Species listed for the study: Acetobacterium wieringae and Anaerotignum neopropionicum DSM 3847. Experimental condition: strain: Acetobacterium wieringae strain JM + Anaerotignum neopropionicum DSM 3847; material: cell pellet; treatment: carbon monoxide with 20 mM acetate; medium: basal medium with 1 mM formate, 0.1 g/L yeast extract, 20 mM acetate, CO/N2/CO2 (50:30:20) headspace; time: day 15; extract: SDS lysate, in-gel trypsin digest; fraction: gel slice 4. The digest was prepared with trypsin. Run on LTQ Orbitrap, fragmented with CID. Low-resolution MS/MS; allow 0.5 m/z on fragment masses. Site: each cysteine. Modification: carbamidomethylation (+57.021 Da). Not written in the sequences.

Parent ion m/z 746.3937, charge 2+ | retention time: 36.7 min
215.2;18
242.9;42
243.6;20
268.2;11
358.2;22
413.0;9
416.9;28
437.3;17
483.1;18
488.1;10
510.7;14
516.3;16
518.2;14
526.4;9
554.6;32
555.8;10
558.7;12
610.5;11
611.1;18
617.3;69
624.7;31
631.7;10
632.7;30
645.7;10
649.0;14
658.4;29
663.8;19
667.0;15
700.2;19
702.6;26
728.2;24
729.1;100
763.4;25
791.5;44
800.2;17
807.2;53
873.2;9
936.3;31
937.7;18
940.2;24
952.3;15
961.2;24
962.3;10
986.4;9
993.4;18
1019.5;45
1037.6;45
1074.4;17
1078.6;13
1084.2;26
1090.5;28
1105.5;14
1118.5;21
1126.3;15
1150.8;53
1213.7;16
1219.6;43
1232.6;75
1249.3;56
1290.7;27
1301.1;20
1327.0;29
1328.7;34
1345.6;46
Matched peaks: 488.1 = y4; 807.2 = y7 +DGF; 936.3 = y8 +E; 1037.6 = y9 +T; 1150.8 = y10 +I; 1249.3 = y11 +V; 242.9 = b2 +EL; 800.2 = b7; 1118.5 = b10 +GFN; 1232.6 = b11 +N; 1345.6 = b12 +I; 617.3 = y5-H2O; 437.3 = b4-H2O; 986.4 = b9-H2O; 215.2 = a2
ID: ELVITEDGFNNIK
Probability correct: 99%
Monoisotopic mass: 1490.7617 Da | Mass error: +7.5 ppm | Explained intensity: 34% | Protein: Transcription elongation factor GreA (greA, A0ABY6HEV8) | Residues: 7-19 | Neutral mass: 1490.773 Da